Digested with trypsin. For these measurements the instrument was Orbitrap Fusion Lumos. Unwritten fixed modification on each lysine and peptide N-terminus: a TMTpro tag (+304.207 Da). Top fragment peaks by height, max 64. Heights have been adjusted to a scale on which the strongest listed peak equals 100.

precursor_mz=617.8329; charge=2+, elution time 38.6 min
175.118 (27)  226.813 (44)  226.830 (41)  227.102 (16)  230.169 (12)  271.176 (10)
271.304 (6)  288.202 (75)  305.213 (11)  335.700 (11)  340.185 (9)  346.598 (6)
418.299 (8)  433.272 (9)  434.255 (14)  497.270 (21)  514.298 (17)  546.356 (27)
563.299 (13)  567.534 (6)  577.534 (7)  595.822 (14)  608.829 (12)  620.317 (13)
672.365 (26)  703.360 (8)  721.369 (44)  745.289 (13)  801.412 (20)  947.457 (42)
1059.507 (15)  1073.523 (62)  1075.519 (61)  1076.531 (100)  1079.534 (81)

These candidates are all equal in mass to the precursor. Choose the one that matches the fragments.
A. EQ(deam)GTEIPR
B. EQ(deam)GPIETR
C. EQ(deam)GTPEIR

Answer: C (EQ(deam)GTPEIR).

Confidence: 99%
Assigned peaks: y1 +R 175.118; y2 +I 288.202; y4 +PE 514.298; y6 +GT 672.365; y7 +Q(deam) 801.412; b1 +E 434.255; b2 +Q(deam) 563.299; b3 +G 620.317; b4 +T 721.369; b6 +PE 947.457; y2-NH3 271.176; y4-NH3 497.270; b4-H2O 703.360; p-H2O²⁺ 608.829; internal PEI 340.185; cleaved tag 305.213